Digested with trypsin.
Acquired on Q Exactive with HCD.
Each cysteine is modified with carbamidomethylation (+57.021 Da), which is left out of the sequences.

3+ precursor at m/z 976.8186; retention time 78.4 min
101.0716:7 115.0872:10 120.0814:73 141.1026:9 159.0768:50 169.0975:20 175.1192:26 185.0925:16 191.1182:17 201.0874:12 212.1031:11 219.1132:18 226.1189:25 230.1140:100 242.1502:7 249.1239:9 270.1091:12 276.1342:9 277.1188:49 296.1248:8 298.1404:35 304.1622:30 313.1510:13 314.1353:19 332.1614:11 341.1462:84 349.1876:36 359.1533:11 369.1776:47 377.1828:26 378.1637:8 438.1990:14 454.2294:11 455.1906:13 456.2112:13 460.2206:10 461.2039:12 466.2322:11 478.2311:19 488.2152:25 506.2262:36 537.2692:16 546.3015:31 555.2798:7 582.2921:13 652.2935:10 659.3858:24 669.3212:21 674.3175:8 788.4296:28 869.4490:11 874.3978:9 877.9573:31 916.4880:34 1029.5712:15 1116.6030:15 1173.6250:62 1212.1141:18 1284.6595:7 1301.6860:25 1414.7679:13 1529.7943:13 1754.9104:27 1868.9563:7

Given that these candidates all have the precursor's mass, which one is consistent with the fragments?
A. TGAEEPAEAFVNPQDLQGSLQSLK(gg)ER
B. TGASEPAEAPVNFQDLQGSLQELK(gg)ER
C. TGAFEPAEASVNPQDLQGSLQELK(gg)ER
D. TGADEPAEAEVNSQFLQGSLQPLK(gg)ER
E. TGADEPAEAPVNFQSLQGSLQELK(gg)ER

C - TGAFEPAEASVNPQDLQGSLQELK(gg)ER.

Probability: 0.99
Explained peaks: 230.1140 [b3]; 341.1462 [int. PQD]; 120.0814 [imm F]; 1173.6250 [y9]; 159.0768 [b2]; 277.1188 [int. FE]; 369.1776 [int. PAEA]; 506.2262 [b5]; 349.1876 [a4]; 298.1404 [int. EPA]; 916.4880 [y6]; 877.9573 [y14++]; 546.3015 [y3]; 304.1622 [y2]; 788.4296 [y5]; 1754.9104 [y14]; 175.1192 [y1]; 377.1828 [b4]; 1301.6860 [y10]; 226.1189 [int. PQ]; 488.2152 [b5-H2O]; 659.3858 [y4]; 169.0975 [int. PA]; 478.2311 [a5]; 219.1132 [int. AF]; 1212.1141 [y21++]; 191.1182 [int. AF-CO]; 1116.6030 [y8]; 1029.5712 [y7]; 455.1906 [int. NPQD]; 1529.7943 [y12]; 1414.7679 [y11]; 582.2921 [int. PQDLQ]; 456.2112 [int. PAEAS]; 201.0874 [int. AE]; 869.4490 [y14-NH3++]; 454.2294 [int. PQDL]; 212.1031 [b3-H2O]; 141.1026 [int. PA-CO]; 249.1239 [int. FE-CO]; 276.1342 [int. GAF]; 874.3978 [b9]; 674.3175 [b7]; 1284.6595 [y10-NH3]; 101.0716 [imm Q]; 1868.9563 [y15]; 242.1502 [int. LQ]; 555.2798 [int. PAEASV]